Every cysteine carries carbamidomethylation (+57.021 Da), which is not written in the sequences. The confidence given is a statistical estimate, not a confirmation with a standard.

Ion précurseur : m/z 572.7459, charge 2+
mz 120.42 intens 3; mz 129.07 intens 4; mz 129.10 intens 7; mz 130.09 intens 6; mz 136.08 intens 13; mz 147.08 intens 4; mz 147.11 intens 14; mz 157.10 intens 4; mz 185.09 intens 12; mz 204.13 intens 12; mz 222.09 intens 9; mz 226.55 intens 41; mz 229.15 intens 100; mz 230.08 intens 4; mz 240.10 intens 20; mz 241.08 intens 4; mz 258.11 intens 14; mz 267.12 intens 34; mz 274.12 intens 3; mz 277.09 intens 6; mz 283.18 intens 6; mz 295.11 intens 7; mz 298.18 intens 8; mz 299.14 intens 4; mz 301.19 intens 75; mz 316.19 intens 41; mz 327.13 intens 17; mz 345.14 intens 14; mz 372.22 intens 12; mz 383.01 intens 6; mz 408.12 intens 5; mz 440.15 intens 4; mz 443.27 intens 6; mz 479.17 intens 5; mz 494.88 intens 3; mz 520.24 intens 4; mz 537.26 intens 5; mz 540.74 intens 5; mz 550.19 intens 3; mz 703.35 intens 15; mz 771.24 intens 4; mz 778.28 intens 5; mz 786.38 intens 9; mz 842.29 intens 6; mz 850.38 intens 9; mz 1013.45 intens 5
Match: MYM(ox)EMAAPGK [0.98]
Mods: oxidation on M3; Chemical formula: C48H77N11O15S3; Calculated monoisotopic mass: 1143.4763 Da; Mass error: +0.8 ppm; Matched intensity: 40%; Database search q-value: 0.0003; Precursor neutral mass: 1143.477 Da; Residues whose order the peaks leave open: E4-M5
Fragment matches:
mz 120.42 intens 3 = unassigned; mz 129.07 intens 4 = unassigned; mz 129.10 intens 7 = y1-H2O; mz 130.09 intens 6 = y1-NH3; mz 136.08 intens 13 = imm(Y); mz 147.08 intens 4 = unassigned; mz 147.11 intens 14 = y1; mz 157.10 intens 4 = unassigned; mz 185.09 intens 12 = unassigned; mz 204.13 intens 12 = y2; mz 222.09 intens 9 = unassigned; mz 226.55 intens 41 = unassigned; mz 229.15 intens 100 = unassigned; mz 230.08 intens 4 = unassigned; mz 240.10 intens 20 = unassigned; mz 241.08 intens 4 = unassigned; mz 258.11 intens 14 = unassigned; mz 267.12 intens 34 = a2; mz 274.12 intens 3 = unassigned; mz 277.09 intens 6 = unassigned; mz 283.18 intens 6 = y3-H2O; mz 295.11 intens 7 = b2; mz 298.18 intens 8 = unassigned; mz 299.14 intens 4 = unassigned; mz 301.19 intens 75 = y3; mz 316.19 intens 41 = unassigned; mz 327.13 intens 17 = unassigned; mz 345.14 intens 14 = unassigned; mz 372.22 intens 12 = y4; mz 383.01 intens 6 = unassigned; mz 408.12 intens 5 = internal M(ox)EM; mz 440.15 intens 4 = internal YM(ox)E; mz 443.27 intens 6 = y5; mz 479.17 intens 5 = unassigned; mz 494.88 intens 3 = unassigned; mz 520.24 intens 4 = unassigned; mz 537.26 intens 5 = unassigned; mz 540.74 intens 5 = unassigned; mz 550.19 intens 3 = unassigned; mz 703.35 intens 15 = y7; mz 771.24 intens 4 = unassigned; mz 778.28 intens 5 = unassigned; mz 786.38 intens 9 = y8-CH4SO; mz 842.29 intens 6 = unassigned; mz 850.38 intens 9 = y8; mz 1013.45 intens 5 = y9

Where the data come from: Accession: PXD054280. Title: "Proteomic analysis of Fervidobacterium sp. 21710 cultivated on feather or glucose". Sample conditions: organism: Fervidobacterium sp; strain: DSM 21710; genome: CP126500. Cleaved with trypsin. The mass spectrometer was Orbitrap Exploris 480.